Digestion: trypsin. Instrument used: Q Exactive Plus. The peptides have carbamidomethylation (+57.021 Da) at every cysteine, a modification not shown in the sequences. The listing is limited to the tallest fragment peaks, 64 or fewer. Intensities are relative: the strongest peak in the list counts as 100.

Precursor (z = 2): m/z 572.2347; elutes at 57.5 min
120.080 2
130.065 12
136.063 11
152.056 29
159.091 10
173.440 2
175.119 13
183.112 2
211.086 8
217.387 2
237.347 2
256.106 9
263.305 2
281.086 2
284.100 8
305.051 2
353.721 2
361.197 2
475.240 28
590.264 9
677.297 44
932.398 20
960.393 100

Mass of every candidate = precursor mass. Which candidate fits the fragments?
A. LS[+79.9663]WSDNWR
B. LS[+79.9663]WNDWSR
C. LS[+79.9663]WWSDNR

Chosen: A (LS[+79.9663]WSDNWR).

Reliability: 0.99
Fragment matches:
* 159.091 = immonium W
* 175.119 = y1
* 183.112 = b2-98
* 281.086 = b2
* 361.197 = y2
* 475.240 = y3
* 590.264 = y4
* 677.297 = y5
* 932.398 = y7-98